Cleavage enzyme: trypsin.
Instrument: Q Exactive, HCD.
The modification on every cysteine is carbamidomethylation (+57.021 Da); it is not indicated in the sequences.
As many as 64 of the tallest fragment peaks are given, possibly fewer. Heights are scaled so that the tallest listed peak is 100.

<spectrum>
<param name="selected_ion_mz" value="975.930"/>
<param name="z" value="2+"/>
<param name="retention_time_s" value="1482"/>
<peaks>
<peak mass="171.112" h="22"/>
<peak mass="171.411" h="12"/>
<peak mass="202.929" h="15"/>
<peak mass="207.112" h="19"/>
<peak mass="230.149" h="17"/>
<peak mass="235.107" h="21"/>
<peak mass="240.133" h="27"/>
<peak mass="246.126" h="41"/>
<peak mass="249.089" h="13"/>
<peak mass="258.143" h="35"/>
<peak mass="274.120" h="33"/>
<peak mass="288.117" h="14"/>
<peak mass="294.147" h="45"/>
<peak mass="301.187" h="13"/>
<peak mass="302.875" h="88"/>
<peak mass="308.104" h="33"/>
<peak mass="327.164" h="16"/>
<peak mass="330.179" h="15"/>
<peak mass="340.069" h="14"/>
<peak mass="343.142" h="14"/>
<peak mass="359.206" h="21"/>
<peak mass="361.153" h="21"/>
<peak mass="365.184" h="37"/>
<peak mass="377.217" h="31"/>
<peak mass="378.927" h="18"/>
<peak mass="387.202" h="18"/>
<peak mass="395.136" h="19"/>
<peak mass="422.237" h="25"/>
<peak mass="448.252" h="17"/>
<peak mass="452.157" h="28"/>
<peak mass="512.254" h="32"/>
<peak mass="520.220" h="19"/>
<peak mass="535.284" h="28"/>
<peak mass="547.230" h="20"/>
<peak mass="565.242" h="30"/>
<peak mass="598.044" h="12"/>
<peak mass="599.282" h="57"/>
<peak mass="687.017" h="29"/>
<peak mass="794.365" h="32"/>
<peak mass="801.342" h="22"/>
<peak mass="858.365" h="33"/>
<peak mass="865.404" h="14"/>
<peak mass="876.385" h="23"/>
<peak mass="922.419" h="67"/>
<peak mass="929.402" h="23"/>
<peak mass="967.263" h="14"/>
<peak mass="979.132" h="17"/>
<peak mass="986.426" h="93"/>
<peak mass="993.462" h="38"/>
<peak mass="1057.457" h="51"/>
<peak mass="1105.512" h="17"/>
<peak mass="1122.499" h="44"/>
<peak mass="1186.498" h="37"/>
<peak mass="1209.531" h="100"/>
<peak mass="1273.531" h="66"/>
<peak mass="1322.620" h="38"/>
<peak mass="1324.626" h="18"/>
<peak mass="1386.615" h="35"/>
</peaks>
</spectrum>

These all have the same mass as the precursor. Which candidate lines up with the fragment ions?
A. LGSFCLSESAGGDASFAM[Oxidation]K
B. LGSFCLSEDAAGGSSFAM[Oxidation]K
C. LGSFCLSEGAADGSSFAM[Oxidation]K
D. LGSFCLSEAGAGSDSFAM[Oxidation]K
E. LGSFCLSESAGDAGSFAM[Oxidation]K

Answer: D
Number of matched b and y ions: 11 for A, 11 for B, 13 for C, 15 for D and 11 for E.

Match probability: 0.99
Annotated peaks: y_2 294.147 | y_3 365.184 | y_4 512.254 | y_5 599.282 | y_7 801.342 | y_8 858.365 | y_9 929.402 | y_10 986.426 | y_11 1057.457 | y_12 1186.498 | y_13 1273.531 | y_14 1386.615 | b_2 171.112 | b_3 258.143 | b_5 565.242 | y_3-CH4SO 301.187 | y_4-CH4SO 448.252 | y_5-CH4SO 535.284 | y_8-CH4SO 794.365 | y_9-CH4SO 865.404 | y_10-CH4SO 922.419 | y_11-CH4SO 993.462 | y_12-CH4SO 1122.499 | y_13-CH4SO 1209.531 | y_14-CH4SO 1322.620 | b_3-H2O 240.133 | b_4-H2O 387.202 | b_5-H2O 547.230 | b_8-H2O 876.385 | a_3 230.149 | int SF-CO 207.112 | int SF 235.107 | int CL-CO 246.126 | int CL 274.120 | int SEA 288.117 | int FC 308.104 | int CLS-H2O 343.142 | int CLS 361.153 | int SFC 395.136 | int GSFC 452.157